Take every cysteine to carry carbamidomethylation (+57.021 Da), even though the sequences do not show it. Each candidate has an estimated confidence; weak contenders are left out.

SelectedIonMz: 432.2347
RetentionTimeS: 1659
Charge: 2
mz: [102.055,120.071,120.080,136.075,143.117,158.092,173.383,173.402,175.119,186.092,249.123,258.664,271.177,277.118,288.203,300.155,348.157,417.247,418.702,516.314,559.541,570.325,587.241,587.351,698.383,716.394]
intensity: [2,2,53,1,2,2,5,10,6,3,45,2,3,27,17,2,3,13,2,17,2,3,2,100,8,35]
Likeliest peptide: FEAVELR (high)
Mods: none
Chemical formula: C39H62N10O12
Monoisotopic mass: 862.4549 Da
Precursor mass error: -0.0 ppm
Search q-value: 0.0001
Source protein: Enolase (eno, A0A0D8FVC8)
Location: 50-56
Neutral mass: 862.455 Da
Order not shown by the fragments: none
Explained peaks:
mz,ion
587.35,y_5
120.08,imm(F)
249.12,a_2
716.39,y_6
277.12,b_2
516.31,y_4
288.20,y_2
417.25,y_3
698.38,y_6-H2O
175.12,y_1
271.18,y_2-NH3
348.16,b_3
570.33,y_5-NH3
300.16,internal EAV
102.06,imm(E)
158.09,y_1-NH3
258.66,y_4(2+)

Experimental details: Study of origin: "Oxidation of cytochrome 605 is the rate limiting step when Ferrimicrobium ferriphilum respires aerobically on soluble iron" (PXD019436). The analysed material came from Ferrimicrobium acidiphilum DSM 19497. Recorded for this sample: run type: fraction series; strain: DSM 19497; material: cells; fraction: basic reverse phase fraction 05. The peptides come from proteins digested with trypsin. Note that the data were acquired on Orbitrap Fusion with HCD fragmentation.